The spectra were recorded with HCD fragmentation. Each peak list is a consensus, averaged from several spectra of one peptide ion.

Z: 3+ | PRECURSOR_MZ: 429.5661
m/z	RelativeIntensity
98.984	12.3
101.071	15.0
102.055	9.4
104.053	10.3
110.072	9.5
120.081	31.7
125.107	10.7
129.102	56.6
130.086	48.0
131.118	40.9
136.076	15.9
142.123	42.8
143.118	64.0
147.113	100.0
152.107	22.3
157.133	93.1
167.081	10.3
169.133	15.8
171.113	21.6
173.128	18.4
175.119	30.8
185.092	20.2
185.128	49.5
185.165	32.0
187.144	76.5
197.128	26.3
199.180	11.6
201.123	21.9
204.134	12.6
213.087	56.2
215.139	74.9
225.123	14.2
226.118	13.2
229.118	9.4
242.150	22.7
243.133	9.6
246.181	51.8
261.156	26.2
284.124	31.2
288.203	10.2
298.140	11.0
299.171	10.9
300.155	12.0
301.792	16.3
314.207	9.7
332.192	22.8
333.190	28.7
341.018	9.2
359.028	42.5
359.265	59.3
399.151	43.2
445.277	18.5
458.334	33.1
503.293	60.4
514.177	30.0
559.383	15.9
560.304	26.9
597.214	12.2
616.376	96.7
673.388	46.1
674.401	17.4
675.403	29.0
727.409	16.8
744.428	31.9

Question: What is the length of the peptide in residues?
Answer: The peptide has 12 residues.

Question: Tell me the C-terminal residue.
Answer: Lysine, i.e. K.

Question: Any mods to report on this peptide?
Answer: Modifications to report: none.

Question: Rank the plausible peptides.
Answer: LTPDADDTVLVK
P(correct): 99%
Alternatives: none

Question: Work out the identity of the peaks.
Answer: 129.102 is y1-H2O+ | 130.086 is y1-NH3+ | 147.113 is y1+ | 187.144 is a2+ | 197.128 is b2-H2O+ | 215.139 is b2+ | 246.181 is y2+ | 284.124 is PDA internal | 314.207 is TVL internal | 359.265 is y3+ | 399.151 is PDAD internal | 458.334 is y4+ | 514.177 is PDADD internal | 559.383 is y5+

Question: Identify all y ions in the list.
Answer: y1, y2, y3, y4 and y5.

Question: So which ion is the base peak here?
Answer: Assignment for m/z 147.113: y1+, i.e. the last residue (K), charge 1+.